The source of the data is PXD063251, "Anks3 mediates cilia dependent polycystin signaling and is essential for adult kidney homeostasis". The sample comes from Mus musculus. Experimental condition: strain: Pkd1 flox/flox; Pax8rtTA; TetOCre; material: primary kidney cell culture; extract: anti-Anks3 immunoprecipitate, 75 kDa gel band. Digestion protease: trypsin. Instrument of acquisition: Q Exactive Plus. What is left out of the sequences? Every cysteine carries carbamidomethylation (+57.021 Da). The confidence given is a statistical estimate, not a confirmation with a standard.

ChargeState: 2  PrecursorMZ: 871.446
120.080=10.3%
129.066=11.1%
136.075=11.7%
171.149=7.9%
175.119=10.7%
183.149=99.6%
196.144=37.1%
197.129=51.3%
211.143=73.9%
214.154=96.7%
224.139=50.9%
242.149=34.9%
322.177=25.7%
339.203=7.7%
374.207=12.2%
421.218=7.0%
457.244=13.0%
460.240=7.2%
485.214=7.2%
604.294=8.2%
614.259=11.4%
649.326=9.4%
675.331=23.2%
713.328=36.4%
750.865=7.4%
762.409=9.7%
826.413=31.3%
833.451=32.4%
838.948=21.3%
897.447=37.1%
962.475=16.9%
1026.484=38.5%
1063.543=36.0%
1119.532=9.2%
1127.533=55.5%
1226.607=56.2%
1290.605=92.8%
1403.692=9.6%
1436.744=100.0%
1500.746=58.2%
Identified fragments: 136.075 (imm. Y); 175.119 (y1); 183.149 (int(LP-CO)); 211.143 (int(LP)); 214.154 (a2); 224.139 (b2-H2O); 242.149 (b2); 322.177 (b3-NH3); 339.203 (b3); 374.207 (int(PIY)); 421.218 (y3-CH4SO); 485.214 (y3); 604.294 (int(PIYTE)); 614.259 (y4); 649.326 (y5-CH4SO); 675.331 (int(PIYTEA)); 713.328 (y5); 750.865 (y12++); 762.409 (y6-CH4SO); 826.413 (y6); 833.451 (y7-CH4SO); 897.447 (y7); 1026.484 (y8); 1063.543 (y9-CH4SO); 1127.533 (y9); 1226.607 (y10-CH4SO); 1290.605 (y10); 1403.692 (y11); 1436.744 (y12-CH4SO); 1500.746 (y12)
First choice: QLPIYTEAIVEM(+15.99)YR
Confidence: very high
Lower-ranked matches: -
Chemical formula: C79H124N18O24S
Theoretical neutral mass: 1740.8757 Da
Explained intensity: 85%
Bond coverage: 11 of 13
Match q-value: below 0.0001
Precursor neutral mass: 1740.877 Da